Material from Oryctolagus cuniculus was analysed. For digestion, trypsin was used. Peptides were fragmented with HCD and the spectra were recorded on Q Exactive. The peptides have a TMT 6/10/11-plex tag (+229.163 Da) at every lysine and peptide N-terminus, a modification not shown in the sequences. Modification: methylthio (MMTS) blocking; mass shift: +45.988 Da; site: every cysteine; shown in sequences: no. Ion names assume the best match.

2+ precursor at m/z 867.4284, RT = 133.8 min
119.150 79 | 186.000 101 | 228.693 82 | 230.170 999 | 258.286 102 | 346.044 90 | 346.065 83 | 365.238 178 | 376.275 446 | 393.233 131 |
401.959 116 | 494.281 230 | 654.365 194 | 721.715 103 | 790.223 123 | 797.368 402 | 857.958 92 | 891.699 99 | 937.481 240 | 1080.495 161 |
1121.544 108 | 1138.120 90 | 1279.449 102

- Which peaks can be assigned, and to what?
  y1 +K: 376.275
y3 +YD: 654.365
y6 +APD: 937.481
b1 +Y: 393.233
b2 +T: 494.281
b5 +MGD: 797.368
b8 +APD: 1080.495
a1: 365.238
tag ion: 230.170

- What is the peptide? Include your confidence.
  YTMGDAPDYDK [secure, 99%]